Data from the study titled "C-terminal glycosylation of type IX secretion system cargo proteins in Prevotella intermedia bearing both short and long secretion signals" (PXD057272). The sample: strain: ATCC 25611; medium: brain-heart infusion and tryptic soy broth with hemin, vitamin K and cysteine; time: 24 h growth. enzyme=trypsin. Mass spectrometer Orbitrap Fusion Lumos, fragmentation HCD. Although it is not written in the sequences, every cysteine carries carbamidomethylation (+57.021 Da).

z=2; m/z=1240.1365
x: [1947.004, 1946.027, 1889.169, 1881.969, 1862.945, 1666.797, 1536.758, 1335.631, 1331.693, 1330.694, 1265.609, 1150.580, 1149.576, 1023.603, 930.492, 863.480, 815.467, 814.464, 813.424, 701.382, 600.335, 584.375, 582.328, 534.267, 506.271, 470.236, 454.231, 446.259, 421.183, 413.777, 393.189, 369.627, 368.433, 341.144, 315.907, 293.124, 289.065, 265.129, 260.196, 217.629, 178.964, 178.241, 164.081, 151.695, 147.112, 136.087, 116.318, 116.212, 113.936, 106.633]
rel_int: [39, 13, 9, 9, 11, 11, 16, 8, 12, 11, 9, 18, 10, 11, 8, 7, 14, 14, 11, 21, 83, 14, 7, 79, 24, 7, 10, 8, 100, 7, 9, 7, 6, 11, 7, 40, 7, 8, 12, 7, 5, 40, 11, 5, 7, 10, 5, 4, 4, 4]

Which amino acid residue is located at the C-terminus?
That is lysine (K).

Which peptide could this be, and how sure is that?
[Delta:H(2)C(2)]-HEQIPLSLTVADYGDLTPGGELK
Match confidence: very likely, 90%
Other contenders: n/a

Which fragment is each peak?
a(1) (136.09) | y(1) (147.11) | b(1) (164.08) | y(2) (260.20) | a(2) (265.13) | b(2) (293.12) | internal PGGE (341.14) | a(3) (393.19) | b(3) (421.18) | y(4) (446.26) | internal PGGEL (454.23) | a(4) (506.27) | b(4) (534.27) | y(6)-18 (582.33) | y(6) (600.34) | y(7) (701.38) | b(7)-18 (813.42) | y(8) (814.46) | y(8) isotope (815.47) | y(11) (1149.58) | b(12) (1330.69) | b(12) isotope (1331.69) | y(13) (1335.63) | y(19) (1946.03)

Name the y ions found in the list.
y1, y2, y4, y6, y7, y8, y11, y13 and y19.